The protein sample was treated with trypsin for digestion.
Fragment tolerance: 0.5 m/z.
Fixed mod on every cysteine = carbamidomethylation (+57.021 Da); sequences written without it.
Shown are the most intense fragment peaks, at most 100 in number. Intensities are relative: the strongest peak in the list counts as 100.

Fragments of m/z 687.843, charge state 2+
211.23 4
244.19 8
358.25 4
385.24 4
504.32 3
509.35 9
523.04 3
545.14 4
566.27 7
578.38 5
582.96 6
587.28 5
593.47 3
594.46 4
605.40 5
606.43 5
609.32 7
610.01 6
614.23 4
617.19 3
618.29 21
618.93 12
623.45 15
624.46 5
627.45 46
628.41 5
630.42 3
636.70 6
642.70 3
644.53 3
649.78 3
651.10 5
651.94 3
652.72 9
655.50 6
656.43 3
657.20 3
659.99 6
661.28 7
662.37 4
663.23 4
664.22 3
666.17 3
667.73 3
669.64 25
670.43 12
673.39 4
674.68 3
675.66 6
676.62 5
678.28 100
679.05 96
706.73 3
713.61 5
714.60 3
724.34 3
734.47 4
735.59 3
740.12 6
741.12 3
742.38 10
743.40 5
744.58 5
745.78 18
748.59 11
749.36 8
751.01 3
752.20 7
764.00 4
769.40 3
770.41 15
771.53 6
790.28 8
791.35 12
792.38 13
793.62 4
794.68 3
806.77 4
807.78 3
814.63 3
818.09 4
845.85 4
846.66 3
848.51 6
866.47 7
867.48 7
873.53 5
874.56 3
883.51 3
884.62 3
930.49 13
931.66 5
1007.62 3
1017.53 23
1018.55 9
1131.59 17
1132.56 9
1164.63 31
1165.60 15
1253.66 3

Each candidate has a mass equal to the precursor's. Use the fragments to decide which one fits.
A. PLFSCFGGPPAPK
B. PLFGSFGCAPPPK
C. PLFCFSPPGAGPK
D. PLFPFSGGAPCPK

It's A: PLFSCFGGPPAPK.

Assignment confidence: 99%
Marked peaks: 244.19: y2 | 509.35: y5 | 566.27: y6 | 623.45: y7 | 770.41: y8 | 930.49: y9 | 1017.53: y10 | 1164.63: y11 | 211.23: b2 | 358.25: b3 | 866.47: b8 | 1131.59: b11 | 587.28: b5-H2O | 734.47: b6-H2O | 791.35: b7-H2O | 792.38: b7-NH3 | 848.51: b8-H2O | 724.34: a6 | 624.46: y7 13C | 771.53: y8 13C | 931.66: y9 13C | 1018.55: y10 13C | 1132.56: b11 13C | 1165.60: y11 13C